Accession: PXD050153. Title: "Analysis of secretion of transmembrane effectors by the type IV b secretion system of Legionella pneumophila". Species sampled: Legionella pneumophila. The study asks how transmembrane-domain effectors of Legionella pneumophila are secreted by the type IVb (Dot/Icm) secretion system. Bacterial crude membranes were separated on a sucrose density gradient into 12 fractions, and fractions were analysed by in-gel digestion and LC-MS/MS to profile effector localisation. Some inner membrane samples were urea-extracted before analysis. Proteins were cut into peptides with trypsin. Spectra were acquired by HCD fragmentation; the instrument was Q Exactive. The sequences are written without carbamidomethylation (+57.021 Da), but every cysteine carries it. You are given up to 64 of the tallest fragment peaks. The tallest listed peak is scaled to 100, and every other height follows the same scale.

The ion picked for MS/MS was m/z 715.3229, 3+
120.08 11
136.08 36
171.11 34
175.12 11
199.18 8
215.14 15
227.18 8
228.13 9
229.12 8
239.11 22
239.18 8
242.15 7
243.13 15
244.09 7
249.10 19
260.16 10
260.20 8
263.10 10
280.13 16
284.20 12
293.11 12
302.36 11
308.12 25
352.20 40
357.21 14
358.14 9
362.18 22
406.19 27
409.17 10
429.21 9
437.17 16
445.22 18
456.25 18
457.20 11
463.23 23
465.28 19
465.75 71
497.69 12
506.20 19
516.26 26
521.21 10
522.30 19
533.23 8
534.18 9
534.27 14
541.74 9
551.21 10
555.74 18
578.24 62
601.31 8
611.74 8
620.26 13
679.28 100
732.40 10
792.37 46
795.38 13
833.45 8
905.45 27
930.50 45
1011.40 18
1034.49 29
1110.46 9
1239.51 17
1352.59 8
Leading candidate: LEEHNCNNVELITGDACR - confident, 99%
Molecular formula: C85H138N28O33S2
Calculated monoisotopic mass: 2142.9423 Da
Matched intensity: 41%
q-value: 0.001
Measured neutral mass: 2142.947 Da
Residues whose order the peaks leave open: L1-E2, E3-N8, A16-C17
Peak labels: y(6) at 679.28, y(5) at 578.24, y(7) at 792.37, y(9) at 1034.49, y(3) at 406.19, y(8) at 905.45, b(8)++ at 506.20, b(8) at 1011.40, b(9)++ at 555.74, NVEL internal at 456.25, b(10) at 1239.51, a(2) at 215.14, b(2) at 243.13, b(10)++ at 620.26, b(8)-NH3++ at 497.69, y(1) at 175.12, NNVE internal at 457.20, y(4) at 521.21, b(9) at 1110.46, b(11) at 1352.59, b(10)-NH3++ at 611.74, GDA internal at 244.09